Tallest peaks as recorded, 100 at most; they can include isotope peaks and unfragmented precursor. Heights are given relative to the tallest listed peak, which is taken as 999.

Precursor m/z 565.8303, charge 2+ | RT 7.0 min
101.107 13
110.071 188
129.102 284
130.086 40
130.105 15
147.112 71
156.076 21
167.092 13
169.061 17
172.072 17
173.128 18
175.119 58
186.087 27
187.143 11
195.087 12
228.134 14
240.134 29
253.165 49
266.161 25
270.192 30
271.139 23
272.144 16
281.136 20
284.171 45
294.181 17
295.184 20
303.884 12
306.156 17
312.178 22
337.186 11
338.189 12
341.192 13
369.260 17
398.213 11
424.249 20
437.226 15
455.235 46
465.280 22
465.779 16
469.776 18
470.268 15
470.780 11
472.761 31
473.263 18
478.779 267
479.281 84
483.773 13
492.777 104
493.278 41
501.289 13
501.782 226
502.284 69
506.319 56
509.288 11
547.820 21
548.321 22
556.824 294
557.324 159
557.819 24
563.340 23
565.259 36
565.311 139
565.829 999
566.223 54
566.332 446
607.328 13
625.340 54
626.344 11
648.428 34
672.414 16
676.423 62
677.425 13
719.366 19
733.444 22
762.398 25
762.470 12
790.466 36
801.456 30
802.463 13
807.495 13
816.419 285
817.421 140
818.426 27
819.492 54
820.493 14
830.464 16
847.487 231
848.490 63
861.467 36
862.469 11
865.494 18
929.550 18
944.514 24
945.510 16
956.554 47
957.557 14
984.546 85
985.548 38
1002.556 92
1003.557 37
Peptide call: IRVHGIGGGHK (confidence 99%)
Mods: none; Error: -0.7 ppm; Intensity explained: 64%; Backbone bonds with an ion: 10 of 10; From protein: Large ribosomal subunit protein uL2m (MRPL2, Q5T653); Taxon: Homo sapiens; Order not shown by the fragments: none
Labelled peaks:
101.107 → imm. K
110.071 → imm. H
129.102 → y1-H2O
130.086 → y1-NH3
130.105 → y1-H2O iso1
147.112 → y1
167.092 → internal HG-CO
172.072 → internal GGG
195.087 → internal HG
228.134 → internal GIG
253.165 → b2-NH3
266.161 → y2-H2O
270.192 → b2
284.171 → y2
341.192 → y3
369.260 → b3
398.213 → y4
424.249 → b9^2+
455.235 → y5
483.773 → b10-H2O^2+
492.777 → b10^2+
493.278 → b10^2+ iso1
506.319 → b4
509.288 → y10^2+
556.824 → p-H2O^2+
557.324 → p-H2O^2+ iso1
563.340 → b5
565.829 → p^2+
566.332 → p^2+ iso1
625.340 → y7
626.344 → y7 iso1
648.428 → a6
676.423 → b6
677.425 → b6 iso1
733.444 → b7
762.398 → y8
762.470 → a8
790.466 → b8
819.492 → a9
820.493 → a9 iso1
830.464 → b9-NH3
847.487 → b9
848.490 → b9 iso1
861.467 → y9
862.469 → y9 iso1
956.554 → a10
957.557 → a10 iso1
984.546 → b10
985.548 → b10 iso1

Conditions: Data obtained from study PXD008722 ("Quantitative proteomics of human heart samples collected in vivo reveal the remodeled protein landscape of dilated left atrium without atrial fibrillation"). Source species: Homo sapiens. Recorded for this sample: material: right atrium biopsy; clinical group: mitral valve regurgitation; fraction: 8. enzyme=trypsin. Instrument: Q Exactive, HCD.